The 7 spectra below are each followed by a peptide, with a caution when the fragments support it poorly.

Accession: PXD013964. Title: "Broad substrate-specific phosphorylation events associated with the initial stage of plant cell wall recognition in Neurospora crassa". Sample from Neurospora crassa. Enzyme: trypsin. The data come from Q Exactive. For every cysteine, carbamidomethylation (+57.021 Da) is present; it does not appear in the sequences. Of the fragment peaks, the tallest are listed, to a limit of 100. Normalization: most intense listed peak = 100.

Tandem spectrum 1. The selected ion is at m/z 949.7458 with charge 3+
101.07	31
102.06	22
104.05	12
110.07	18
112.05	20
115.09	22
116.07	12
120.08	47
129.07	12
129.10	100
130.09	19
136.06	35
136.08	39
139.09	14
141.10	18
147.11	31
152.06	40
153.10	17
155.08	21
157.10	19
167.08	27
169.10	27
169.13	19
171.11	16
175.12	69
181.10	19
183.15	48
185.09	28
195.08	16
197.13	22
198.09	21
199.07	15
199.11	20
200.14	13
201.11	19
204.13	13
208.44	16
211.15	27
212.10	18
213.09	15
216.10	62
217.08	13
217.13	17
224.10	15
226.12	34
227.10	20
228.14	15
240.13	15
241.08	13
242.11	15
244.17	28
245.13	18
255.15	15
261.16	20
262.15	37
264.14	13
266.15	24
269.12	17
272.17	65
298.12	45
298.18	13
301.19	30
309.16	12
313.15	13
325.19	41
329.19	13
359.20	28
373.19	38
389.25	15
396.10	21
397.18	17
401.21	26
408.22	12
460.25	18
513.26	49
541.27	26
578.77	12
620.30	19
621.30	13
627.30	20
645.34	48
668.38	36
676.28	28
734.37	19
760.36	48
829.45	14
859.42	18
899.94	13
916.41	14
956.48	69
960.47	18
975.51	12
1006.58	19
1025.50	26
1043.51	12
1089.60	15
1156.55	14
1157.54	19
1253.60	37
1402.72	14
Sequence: MSPLNTDSSPFQSS(ph)PM(ox)SPVDNATSPR selected as M+1
Estimated confidence: outside chance, 35%
Alternatives: MS(ph)PLNTDSSPFQSSPM(ox)SPVDNATSPR selected as M+1 - outside chance, 15%; MSPLNTDSSPFQS(ph)SPM(ox)SPVDNATSPR selected as M+1 - outside chance, 15%; MSPLNTDSSPFQSSPM(ox)S(ph)PVDNATSPR selected as M+1 - outside chance, 10%
Assigned peaks (first sequence): [(175.12, "y1"), (956.48, "y9"), (272.17, "y2"), (513.26, "y10-H2O²⁺"), (645.34, "y6"), (760.36, "y7"), (120.08, "imm F"), (298.12, "b3-H2O"), (325.19, "int. PLN"), (373.19, "int. PFQ"), (101.07, "imm Q"), (359.20, "y3"), (1025.50, "y10-H2O"), (541.27, "int. PLNTD"), (266.15, "y5²⁺"), (859.42, "y8"), (460.25, "y4"), (255.15, "y2-NH3"), (298.18, "int. SPL"), (104.05, "imm M"), (1043.51, "y10")]

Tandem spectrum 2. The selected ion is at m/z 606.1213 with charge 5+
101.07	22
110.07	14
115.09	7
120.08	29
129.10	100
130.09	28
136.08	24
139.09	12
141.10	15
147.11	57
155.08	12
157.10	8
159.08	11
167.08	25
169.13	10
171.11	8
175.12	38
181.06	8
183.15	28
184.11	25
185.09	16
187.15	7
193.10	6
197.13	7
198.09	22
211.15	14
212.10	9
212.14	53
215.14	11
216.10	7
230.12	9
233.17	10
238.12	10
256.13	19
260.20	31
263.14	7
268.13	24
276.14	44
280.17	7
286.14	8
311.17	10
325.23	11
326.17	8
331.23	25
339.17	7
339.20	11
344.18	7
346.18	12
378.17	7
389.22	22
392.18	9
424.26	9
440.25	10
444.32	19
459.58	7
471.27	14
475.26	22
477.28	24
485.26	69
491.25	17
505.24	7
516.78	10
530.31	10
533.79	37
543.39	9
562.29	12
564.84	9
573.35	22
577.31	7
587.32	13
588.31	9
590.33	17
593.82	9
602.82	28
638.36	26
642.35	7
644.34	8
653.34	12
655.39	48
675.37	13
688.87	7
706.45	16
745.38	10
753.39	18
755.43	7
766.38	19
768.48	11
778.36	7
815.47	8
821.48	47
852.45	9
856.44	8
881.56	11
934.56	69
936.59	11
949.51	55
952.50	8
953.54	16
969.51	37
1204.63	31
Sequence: KLGHSEFGLPIQSAAPSTPGTPVDSTFKR selected as M+1
Estimated confidence: probable, 90%
PTMs: none; Molecular formula: C135H213N37O42; Protein: Acetyl-CoA carboxylase (NCU08535, Q7SBL5); Taxon: Neurospora crassa
Assigned peaks: [(485.26, "b9²⁺"), (949.51, "y8"), (175.12, "y1"), (533.79, "b10²⁺"), (969.51, "b9"), (1204.63, "y11"), (120.08, "imm F"), (602.82, "y11²⁺"), (638.36, "y5"), (268.13, "int. PST-H2O"), (475.26, "y8²⁺"), (101.07, "imm Q"), (256.13, "int. APS"), (753.39, "y6"), (590.33, "b11²⁺"), (141.10, "b3-H2O²⁺"), (110.07, "imm H"), (653.34, "y12²⁺"), (339.20, "int. PIQ"), (311.17, "y5-NH3²⁺"), (238.12, "int. APS-H2O"), (516.78, "y9-H2O²⁺"), (745.38, "y14²⁺"), (212.10, "int. SAA-H2O"), (852.45, "y7"), (230.12, "int. SAA"), (593.82, "y11-H2O²⁺"), (952.50, "b9-NH3"), (856.44, "b8"), (644.34, "y12-H2O²⁺"), (286.14, "int. PST"), (688.87, "b13-H2O²⁺")]

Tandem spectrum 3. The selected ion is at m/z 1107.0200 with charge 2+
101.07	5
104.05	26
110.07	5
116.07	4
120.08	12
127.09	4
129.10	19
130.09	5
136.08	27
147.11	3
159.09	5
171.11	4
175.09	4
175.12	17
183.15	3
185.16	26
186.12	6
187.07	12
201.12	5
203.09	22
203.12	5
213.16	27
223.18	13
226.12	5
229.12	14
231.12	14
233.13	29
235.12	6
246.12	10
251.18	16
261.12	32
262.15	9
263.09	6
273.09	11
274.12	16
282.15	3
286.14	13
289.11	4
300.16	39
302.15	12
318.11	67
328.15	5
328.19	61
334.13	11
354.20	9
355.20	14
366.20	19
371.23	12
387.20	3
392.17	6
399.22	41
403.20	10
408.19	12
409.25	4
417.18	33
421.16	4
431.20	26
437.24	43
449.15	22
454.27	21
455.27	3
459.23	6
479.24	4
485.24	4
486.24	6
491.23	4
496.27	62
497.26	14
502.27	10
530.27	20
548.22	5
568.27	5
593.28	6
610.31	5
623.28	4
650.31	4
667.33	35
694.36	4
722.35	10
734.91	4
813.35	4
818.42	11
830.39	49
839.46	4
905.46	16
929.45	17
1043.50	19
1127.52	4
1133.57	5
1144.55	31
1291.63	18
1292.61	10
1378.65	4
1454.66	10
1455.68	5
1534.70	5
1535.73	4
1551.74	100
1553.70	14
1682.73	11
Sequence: VLDAMMPYFTNVYGNPHSR selected as M+1
Estimated confidence: secure, 99%
PTMs: none; Molecular formula: C99H146N26O28S2; Protein: cysteine desulfurase (NCU04636, Q1K6H7); Taxon: Neurospora crassa
Assigned peaks: [(1551.74, "y13"), (318.11, "int. DAM"), (496.27, "y4"), (328.19, "b3"), (830.39, "y7"), (399.22, "b4"), (300.16, "int. LDA"), (667.33, "y6"), (261.12, "int. PY"), (1144.55, "y10"), (233.13, "int. PY-CO"), (136.08, "imm Y"), (213.16, "b2"), (104.05, "imm M"), (185.16, "a2"), (431.20, "int. LDAM"), (449.15, "int. DAMM"), (203.09, "int. AM"), (530.27, "b5"), (1043.50, "y9"), (1291.63, "y11"), (175.12, "y1"), (929.45, "y8"), (229.12, "int. LD"), (408.19, "int. PYF"), (120.08, "imm F"), (371.23, "a4"), (187.07, "int. DA"), (334.13, "int. AMM"), (502.27, "a5"), (262.15, "y2"), (235.12, "int. PH"), (392.17, "int. MPY"), (263.09, "int. MM"), (593.28, "y5-NH3"), (110.07, "imm H"), (201.12, "int. LD-CO"), (1534.70, "y13-NH3"), (610.31, "y5"), (479.24, "y4-NH3"), (175.09, "int. AM-CO"), (813.35, "y7-NH3"), (623.28, "int. PYFTN"), (1127.52, "y10-NH3"), (650.31, "y6-NH3")]

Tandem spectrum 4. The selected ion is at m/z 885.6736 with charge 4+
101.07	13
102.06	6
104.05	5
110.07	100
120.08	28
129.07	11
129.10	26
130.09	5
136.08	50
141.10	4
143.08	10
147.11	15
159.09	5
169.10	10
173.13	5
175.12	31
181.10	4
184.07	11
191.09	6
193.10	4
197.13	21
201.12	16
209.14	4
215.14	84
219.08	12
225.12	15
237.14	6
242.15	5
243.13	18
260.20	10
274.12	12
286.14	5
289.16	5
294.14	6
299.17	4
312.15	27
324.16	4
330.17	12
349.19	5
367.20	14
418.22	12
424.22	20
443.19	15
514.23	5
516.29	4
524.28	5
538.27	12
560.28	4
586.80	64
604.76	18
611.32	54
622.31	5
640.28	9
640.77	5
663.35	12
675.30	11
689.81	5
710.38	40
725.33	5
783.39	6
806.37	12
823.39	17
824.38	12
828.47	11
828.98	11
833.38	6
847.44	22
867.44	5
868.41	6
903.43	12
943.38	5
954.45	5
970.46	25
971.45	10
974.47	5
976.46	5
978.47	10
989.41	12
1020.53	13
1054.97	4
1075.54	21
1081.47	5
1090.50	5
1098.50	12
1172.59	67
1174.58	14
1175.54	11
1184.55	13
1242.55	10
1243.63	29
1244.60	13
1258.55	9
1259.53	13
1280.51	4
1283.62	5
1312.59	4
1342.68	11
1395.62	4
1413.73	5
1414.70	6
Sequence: ELSMASLSVHADDYINN(deam)HQAVAPPMHVSTTFR
Estimated confidence: uncertain, 40%
Alternatives: ELSMASLSVHADDYIN(deam)NHQAVAPPMHVSTTFR - outside chance, 35%; ELSMASLSVHADDYINNHQ(deam)AVAPPMHVSTTFR - outside chance, 20%
Protein: Cystathionine beta-lyase (NCU00522, Q7SCL5); Taxon: Neurospora crassa
Assigned peaks (first sequence): [(110.07, "imm H"), (215.14, "a2"), (1172.59, "y10"), (586.80, "y10²⁺"), (611.32, "y5"), (136.08, "imm Y"), (710.38, "y6"), (175.12, "y1"), (1243.63, "y11"), (120.08, "imm F"), (312.15, "b3-H2O"), (847.44, "y7"), (1075.54, "y9"), (424.22, "y7²⁺"), (243.13, "b2"), (201.12, "int. LS"), (443.19, "b4-H2O"), (225.12, "b2-H2O"), (101.07, "imm Q"), (1184.55, "b22²⁺"), (330.17, "b3"), (219.08, "int. SM"), (538.27, "y9²⁺"), (663.35, "y12-NH3²⁺"), (1342.68, "y12"), (1175.54, "b22-H2O²⁺"), (978.47, "y8"), (169.10, "int. AP"), (237.14, "int. VH"), (191.09, "int. SM-CO"), (102.06, "a1"), (1090.50, "b20-H2O²⁺"), (1413.73, "y13"), (104.05, "imm M"), (954.45, "y17²⁺"), (622.31, "y11²⁺"), (524.28, "y4"), (514.23, "b5-H2O"), (173.13, "int. LS-CO"), (974.47, "y26³⁺"), (242.15, "int. AVA"), (1054.97, "b19-H2O²⁺"), (209.14, "int. VH-CO"), (141.10, "int. AP-CO"), (299.17, "int. QAV"), (560.28, "y15³⁺"), (324.16, "int. SVH")]

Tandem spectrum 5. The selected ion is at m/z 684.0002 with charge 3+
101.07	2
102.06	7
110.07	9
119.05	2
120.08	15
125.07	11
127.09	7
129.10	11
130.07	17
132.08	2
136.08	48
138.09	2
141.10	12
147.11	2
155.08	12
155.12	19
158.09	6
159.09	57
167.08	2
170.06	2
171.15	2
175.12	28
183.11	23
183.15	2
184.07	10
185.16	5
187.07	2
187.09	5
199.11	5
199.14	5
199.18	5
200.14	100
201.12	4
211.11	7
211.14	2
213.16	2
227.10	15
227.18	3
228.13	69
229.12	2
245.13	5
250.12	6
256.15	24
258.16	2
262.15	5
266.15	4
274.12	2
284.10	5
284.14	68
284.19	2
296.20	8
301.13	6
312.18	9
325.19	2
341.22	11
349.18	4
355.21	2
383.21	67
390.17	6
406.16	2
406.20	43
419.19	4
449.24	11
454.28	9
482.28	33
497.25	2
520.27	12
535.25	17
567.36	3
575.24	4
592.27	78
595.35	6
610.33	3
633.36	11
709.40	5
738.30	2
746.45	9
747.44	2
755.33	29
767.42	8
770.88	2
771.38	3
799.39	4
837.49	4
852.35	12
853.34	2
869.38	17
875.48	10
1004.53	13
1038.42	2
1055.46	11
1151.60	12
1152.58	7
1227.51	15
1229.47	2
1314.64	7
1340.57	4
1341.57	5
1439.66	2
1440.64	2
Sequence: NIPWVVIGDWNYGEGSSR selected as M+1
Estimated confidence: secure, 99%
PTMs: none; Molecular formula: C93H133N25O28; Protein: Aconitate hydratase, mitochondrial (tca-3, Q7S4W0); Taxon: Neurospora crassa
Assigned peaks: [(200.14, "a2"), (592.27, "y6"), (228.13, "b2"), (284.14, "int. PW"), (383.21, "int. PWV"), (159.09, "imm W"), (136.08, "imm Y"), (406.20, "y4"), (482.28, "int. PWVV"), (755.33, "y7"), (175.12, "y1"), (256.15, "int. PW-CO"), (535.25, "y5"), (869.38, "y8"), (1227.51, "y11"), (852.35, "y8-NH3"), (1055.46, "y9"), (102.06, "imm E"), (211.11, "b2-NH3"), (158.09, "y1-NH3"), (301.13, "int. WN"), (185.16, "int. VI-CO"), (709.40, "b6"), (1341.57, "y12 13C"), (245.13, "y2-NH3"), (199.14, "int. VV"), (262.15, "y2"), (575.24, "y6-NH3"), (1340.57, "y12"), (349.18, "y3"), (610.33, "b5"), (187.07, "int. GE"), (738.30, "y7-NH3"), (171.15, "int. VV-CO"), (211.14, "int. IP"), (1439.66, "y13"), (183.15, "int. IP-CO"), (1038.42, "y9-NH3"), (325.19, "b3"), (213.16, "int. VI")]

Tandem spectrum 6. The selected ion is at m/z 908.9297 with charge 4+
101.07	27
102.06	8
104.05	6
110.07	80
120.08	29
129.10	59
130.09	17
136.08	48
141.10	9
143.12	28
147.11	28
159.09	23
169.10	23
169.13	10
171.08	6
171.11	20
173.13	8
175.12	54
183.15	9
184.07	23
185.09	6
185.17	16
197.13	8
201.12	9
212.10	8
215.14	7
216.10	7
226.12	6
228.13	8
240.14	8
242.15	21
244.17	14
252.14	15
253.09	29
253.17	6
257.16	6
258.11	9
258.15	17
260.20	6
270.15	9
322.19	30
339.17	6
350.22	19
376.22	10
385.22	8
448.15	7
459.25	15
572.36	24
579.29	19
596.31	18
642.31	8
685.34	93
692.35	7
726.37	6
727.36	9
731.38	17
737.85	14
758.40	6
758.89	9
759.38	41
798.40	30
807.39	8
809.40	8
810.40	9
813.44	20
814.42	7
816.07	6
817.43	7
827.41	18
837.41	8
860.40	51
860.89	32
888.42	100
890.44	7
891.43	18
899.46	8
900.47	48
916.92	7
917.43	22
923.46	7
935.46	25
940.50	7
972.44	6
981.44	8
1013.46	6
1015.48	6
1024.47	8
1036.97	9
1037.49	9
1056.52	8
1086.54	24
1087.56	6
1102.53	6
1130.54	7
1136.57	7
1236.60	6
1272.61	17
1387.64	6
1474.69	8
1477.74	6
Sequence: IRDPNYEPATSGAGLQEIGGMSDWWSKPEHFR selected as M+1
Estimated confidence: secure, 98%
PTMs: none; Molecular formula: C161H235N45O50S; Protein: Large ribosomal subunit protein mL50 (mrpl13, Q7S711); Taxon: Neurospora crassa
Assigned peaks: [(888.42, "b7"), (685.34, "y5"), (110.07, "imm H"), (175.12, "y1"), (860.40, "y14²⁺"), (900.47, "y7"), (136.08, "imm Y"), (759.38, "b6"), (322.19, "y2"), (120.08, "imm F"), (143.12, "int. GL-CO"), (101.07, "imm Q"), (1086.54, "y8"), (169.10, "int. PA"), (159.09, "imm W"), (917.43, "y15²⁺ 13C"), (242.15, "int. LQ"), (813.44, "y6"), (171.11, "int. GL"), (579.29, "b10²⁺"), (891.43, "b17-H2O²⁺"), (596.31, "b5"), (827.41, "b16-NH3²⁺"), (1272.61, "y9"), (459.25, "y3"), (252.14, "int. PAT-H2O"), (737.85, "y11²⁺"), (1036.97, "y17-NH3²⁺"), (258.11, "int. QE"), (270.15, "int. PAT"), (141.10, "int. PA-CO"), (385.22, "b3"), (1474.69, "y11"), (1056.52, "b9"), (102.06, "imm E"), (228.13, "int. IGG"), (212.10, "int. PN"), (642.31, "b12-H2O²⁺"), (981.44, "y16²⁺"), (216.10, "int. SGA"), (1130.54, "y19²⁺"), (916.92, "y15²⁺"), (253.17, "b2-NH3"), (1015.48, "b28³⁺"), (104.05, "imm M"), (972.44, "y16-H2O²⁺"), (1387.64, "y10")]

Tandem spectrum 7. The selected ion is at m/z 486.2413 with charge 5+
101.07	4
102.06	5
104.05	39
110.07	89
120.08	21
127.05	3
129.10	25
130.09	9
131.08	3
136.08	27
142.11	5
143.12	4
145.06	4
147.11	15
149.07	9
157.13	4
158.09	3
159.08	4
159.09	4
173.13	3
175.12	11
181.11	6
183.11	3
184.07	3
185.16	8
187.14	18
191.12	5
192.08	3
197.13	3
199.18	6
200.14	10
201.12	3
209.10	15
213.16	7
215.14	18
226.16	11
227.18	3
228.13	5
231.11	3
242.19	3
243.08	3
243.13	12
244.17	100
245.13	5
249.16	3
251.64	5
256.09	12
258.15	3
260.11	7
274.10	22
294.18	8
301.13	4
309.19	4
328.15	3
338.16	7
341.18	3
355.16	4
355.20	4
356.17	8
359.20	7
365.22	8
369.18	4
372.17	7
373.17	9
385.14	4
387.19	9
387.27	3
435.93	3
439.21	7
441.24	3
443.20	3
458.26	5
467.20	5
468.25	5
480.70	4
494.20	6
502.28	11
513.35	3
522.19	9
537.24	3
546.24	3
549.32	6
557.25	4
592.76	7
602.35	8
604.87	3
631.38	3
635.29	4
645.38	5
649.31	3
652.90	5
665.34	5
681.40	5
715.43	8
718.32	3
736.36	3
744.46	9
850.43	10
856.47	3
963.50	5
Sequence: MQFAHPDGDHLTLLNAYHAFK selected as M+1
Estimated confidence: probable, 90%
PTMs: none; Molecular formula: C111H160N30O30S; Protein: RNA helicase (NCU01612, Q1K557); Taxon: Neurospora crassa
Assigned peaks: [(110.07, "imm H"), (104.05, "imm M"), (136.08, "imm Y"), (129.10, "y1-H2O"), (120.08, "imm F"), (147.11, "y1"), (502.28, "y4"), (850.43, "y7"), (130.09, "y1-NH3"), (522.19, "int. PDGDH"), (365.22, "y3"), (356.17, "int. FAH"), (294.18, "y2"), (260.11, "b2"), (372.17, "int. AYH"), (251.64, "y4²⁺"), (665.34, "y5"), (963.50, "y8"), (101.07, "imm Q"), (385.14, "int. PDGD"), (443.20, "int. AYHA"), (183.11, "y3²⁺"), (243.08, "b2-NH3")]